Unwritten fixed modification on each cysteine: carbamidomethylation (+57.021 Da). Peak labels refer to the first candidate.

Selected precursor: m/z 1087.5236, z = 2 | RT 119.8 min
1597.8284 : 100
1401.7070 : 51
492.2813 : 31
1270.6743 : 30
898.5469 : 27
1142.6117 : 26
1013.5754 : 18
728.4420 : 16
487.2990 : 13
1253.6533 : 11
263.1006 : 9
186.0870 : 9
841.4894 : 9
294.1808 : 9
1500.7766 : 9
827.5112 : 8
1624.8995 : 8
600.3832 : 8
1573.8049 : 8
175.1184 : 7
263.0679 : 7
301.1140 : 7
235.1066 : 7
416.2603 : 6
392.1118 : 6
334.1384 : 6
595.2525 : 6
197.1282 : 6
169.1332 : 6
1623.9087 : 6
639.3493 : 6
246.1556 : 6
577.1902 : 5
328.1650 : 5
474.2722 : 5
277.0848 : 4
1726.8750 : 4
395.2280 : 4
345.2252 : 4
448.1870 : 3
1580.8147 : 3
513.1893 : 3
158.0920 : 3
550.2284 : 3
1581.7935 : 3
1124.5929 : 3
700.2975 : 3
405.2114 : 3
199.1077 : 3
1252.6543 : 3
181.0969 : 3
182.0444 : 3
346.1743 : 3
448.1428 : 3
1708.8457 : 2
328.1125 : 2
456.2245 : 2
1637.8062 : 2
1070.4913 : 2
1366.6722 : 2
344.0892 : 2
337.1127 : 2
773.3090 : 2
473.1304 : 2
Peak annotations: 175.1184 -> y1 +R, 246.1556 -> y2 +A, 345.2252 -> y3 +V, 416.2603 -> y4 +A, 487.2990 -> y5 +A, 600.3832 -> y6 +I, 728.4420 -> y7 +Q, 827.5112 -> y8 +V, 898.5469 -> y9 +A, 1013.5754 -> y10 +D, 1142.6117 -> y11 +E, 1270.6743 -> y12 +Q, 1401.7070 -> y13 +M, 1500.7766 -> y14 +V, 1597.8284 -> y15 +P, 1726.8750 -> y16 +E, 186.0870 -> b2 +NA, 301.1140 -> b3 +D, 448.1428 -> b4 +M[Oxidation], 577.1902 -> b5 +E, 773.3090 -> b7 +PV, 1124.5929 -> y11-H2O, 1252.6543 -> y12-H2O, 1253.6533 -> y12-NH3, 1580.8147 -> y15-NH3, 1708.8457 -> y16-H2O, 513.1893 -> b5-CH4SO, 158.0920 -> a2, 169.1332 -> internal PV-CO, 197.1282 -> internal PV, 263.0679 -> internal DM[Oxidation], 277.0848 -> internal M[Oxidation]E, 392.1118 -> internal DM[Oxidation]E, 456.2245 -> internal PVMQ, 700.2975 -> internal PVMQED
Peptide call: NADM[Oxidation]EPVMQEDAVQIAAVAR (90%)
Chemical formula: C89H148N26O33S2
Calculated monoisotopic mass: 2173.0144 Da
Cleavages seen: 18 of 19
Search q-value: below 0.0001

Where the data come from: The sample material stems from Schistosoma mansoni. Sample conditions: material: male head; time: adult, 45 days after mouse infection; sex: male. Proteins were cut into peptides with trypsin.